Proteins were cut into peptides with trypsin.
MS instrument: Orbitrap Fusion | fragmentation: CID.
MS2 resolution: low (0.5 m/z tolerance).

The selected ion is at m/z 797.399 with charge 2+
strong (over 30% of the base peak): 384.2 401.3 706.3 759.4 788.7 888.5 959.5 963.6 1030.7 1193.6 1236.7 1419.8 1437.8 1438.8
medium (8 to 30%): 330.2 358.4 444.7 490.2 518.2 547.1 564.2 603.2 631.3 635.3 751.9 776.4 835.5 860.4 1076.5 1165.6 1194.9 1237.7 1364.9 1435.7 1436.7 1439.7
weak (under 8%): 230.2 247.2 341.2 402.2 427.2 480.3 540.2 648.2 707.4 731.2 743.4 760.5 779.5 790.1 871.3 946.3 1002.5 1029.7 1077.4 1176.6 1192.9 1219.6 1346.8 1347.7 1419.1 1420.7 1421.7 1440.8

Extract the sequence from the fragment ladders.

Neutral mass 1592.783 Da (precursor m/z 797.399, 2+).

The y series goes from the C-terminus, and its starting value is water plus a proton (19.018):
y 401.3: +382.3 = an unresolved gap
y 564.2: +162.9 = Y
y 635.3: +71.1 = A
y 706.3: +71.0 = A
y 835.5: +129.2 = E
y 963.6: +128.1 = Q
y 1076.5: +112.9 = L/I
y 1236.7: +160.2 = C(+57.02)
From the final y ion to the whole peptide (MH+): 357.1 = Q with the terminal +229.16

b ladder (N-terminus first), start = proton (1.007):
b1 358.4: +357.4 = Q with the terminal +229.16
b2 518.2: +159.8 = C(+57.02)
b3 631.3: +113.1 = L/I
b4 759.4: +128.1 = Q
b5 888.5: +129.1 = E
b6 959.5: +71.0 = A
b7 1030.7: +71.2 = A
b8 1193.6: +162.9 = Y
b10 1419.8: +226.2 = maybe E + P, or L/I + L/I; order not shown
Gap from the last b ion to MH+ - H2O: 156.0 = R

Partial sequence: [+229.1629]-QC[+57.0215]LQEAAY<gap 226.2>R. L = Leu or Ile.

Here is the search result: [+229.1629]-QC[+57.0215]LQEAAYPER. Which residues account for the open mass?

226.2: PE, 226.095 by calculation
Calculated mass 1592.782 Da; observed 1592.783 Da.

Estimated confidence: 0.99
Ions assigned: y3 at 401.3 | y4 at 564.2 | y5 at 635.3 | y6 at 706.3 | y7 at 835.5 | y8 at 963.6 | y9 at 1076.5 | y10 at 1236.7 | b1 at 358.4 | b2 at 518.2 | b3 at 631.3 | b4 at 759.4 | b5 at 888.5 | b6 at 959.5 | b7 at 1030.7 | b8 at 1193.6 | b10 at 1419.8 | y3-NH3 at 384.2 | y10-NH3 at 1219.6 | b8-NH3 at 1176.6 | a1 at 330.2 | a2 at 490.2 | a3 at 603.2 | a5 at 860.4 | a7 at 1002.5 | a8 at 1165.6 | prec-H2O++ at 788.7 | y3 iso1 at 402.2 | y6 iso1 at 707.4 | b4 iso1 at 760.5 | y9 iso1 at 1077.4 | y10 iso1 at 1237.7 | b10 iso1 at 1420.7